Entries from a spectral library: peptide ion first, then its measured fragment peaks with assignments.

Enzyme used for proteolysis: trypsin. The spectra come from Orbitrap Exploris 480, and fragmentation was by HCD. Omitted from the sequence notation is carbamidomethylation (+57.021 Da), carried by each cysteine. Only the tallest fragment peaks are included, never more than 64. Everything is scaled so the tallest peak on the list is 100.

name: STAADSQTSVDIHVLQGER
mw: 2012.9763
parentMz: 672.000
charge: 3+
110.071|30[imm H] 115.087|20[int. AA-28] 116.071|48 120.081|8 129.102|23 136.076|11 143.081|58[int. AA] 145.097|10[int. TA-28] 147.113|10 161.092|51[a2]
166.061|6 171.076|100[b2-18] 173.092|12[int. TA] 175.119|26[y1] 187.071|8[int. AD] 189.087|46[b2] 197.092|10 203.066|8[int. DS] 216.098|21[int. SQ] 228.135|6
237.135|10[int. HV] 242.114|96[b3-18] 251.151|6[int. IH] 258.109|17[int. AAD] 260.125|26[b3] 260.197|6 299.135|6[int. SQT-18] 313.115|8[int. DSQ-18] 317.146|7[int. SQT] 331.125|6[int. DSQ]
331.161|10[b4] 361.183|22[y3] 403.183|9[int. TSVD] 413.239|9 419.730|19[y7^2] 428.178|6[b5-18] 432.173|6[int. DSQT] 446.188|6[b5] 476.272|15[y8^2] 489.242|25[y4]
533.786|13[y9^2] 583.319|9[y10^2] 602.326|73[y5] 626.836|23[y11^2] 677.359|37[y12^2] 701.394|62[y6] 732.385|9[y13-18^2] 732.878|22[y13-17^2] 741.389|7[y13^2] 775.900|7[y14-18^2]
784.905|25[y14^2] 833.414|8[y15-18^2] 833.911|9[y15-17^2] 838.453|92[y7] 842.418|26[y15^2] 869.431|8[y16-17^2] 877.937|16[y16^2] 887.478|8 913.457|11[y17^2] 951.537|40[y8]
1066.564|74[y9] 1165.632|26[y10] 1252.664|43[y11] 1353.712|34[y12]
$$$$
Confidence in the match: very high, 99%